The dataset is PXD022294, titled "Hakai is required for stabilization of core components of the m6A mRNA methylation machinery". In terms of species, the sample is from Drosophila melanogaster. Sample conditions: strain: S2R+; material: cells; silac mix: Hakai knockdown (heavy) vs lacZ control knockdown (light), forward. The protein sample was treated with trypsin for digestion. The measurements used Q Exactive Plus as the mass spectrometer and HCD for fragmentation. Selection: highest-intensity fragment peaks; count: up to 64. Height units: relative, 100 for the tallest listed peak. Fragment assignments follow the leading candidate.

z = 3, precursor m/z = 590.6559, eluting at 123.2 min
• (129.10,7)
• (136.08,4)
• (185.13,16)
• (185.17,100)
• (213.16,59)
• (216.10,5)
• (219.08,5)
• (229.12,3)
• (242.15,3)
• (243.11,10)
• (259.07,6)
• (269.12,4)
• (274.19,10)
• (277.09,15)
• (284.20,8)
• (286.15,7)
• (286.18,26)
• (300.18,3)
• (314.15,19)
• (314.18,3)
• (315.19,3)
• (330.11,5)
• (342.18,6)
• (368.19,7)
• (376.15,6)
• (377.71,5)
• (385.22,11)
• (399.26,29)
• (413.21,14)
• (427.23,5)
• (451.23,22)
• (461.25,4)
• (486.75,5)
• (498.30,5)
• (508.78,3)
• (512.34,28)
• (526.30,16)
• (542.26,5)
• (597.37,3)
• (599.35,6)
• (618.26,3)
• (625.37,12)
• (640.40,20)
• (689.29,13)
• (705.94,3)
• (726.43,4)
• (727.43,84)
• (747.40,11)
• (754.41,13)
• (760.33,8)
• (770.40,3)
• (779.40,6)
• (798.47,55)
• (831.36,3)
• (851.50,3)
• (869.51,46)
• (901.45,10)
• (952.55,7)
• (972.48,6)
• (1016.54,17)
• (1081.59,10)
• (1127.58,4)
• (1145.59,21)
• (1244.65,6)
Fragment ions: 185.13 is y1; 286.18 is y2; 399.26 is y3; 512.34 is y4; 640.40 is y5; 727.43 is y6; 798.47 is y7; 869.51 is y8; 1016.54 is y9; 508.78 is y9 2+; 1145.59 is y10; 1244.65 is y11; 779.40 is y16 2+; 213.16 is b2; 284.20 is b3; 526.30 is b7; 625.37 is b8; 754.41 is b9; 901.45 is b10; 972.48 is b11; 851.50 is y8-H2O; 952.55 is y9-CH4SO; 1081.59 is y10-CH4SO; 1127.58 is y10-H2O; 747.40 is y16-CH4SO 2+; 770.40 is y16-H2O 2+; 185.17 is a2; 498.30 is a7; 597.37 is a8; 216.10 is int(SQ); 219.08 is int(M[Oxidation]A); 229.12 is int(VE); 242.15 is int(QL); 243.11 is int(AGGG); 259.07 is int(EM[Oxidation]-H2O); 277.09 is int(EM[Oxidation]); 376.15 is int(VEM[Oxidation])
Best match: LVAGGGAVEM[Oxidation]AASQLLTR[Label:13C(6)15N(4)] - firm
PTMs: oxidation on M10 and a heavy SILAC label on R18
Calculated mass: 1768.9381 Da
Intensity explained: 78%
Cleavages seen: 13 of 17
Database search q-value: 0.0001
Protein: T-complex protein 1 subunit gamma (CCT3, P48605)
Protein positions: 409-426
Observed mass: 1768.946 Da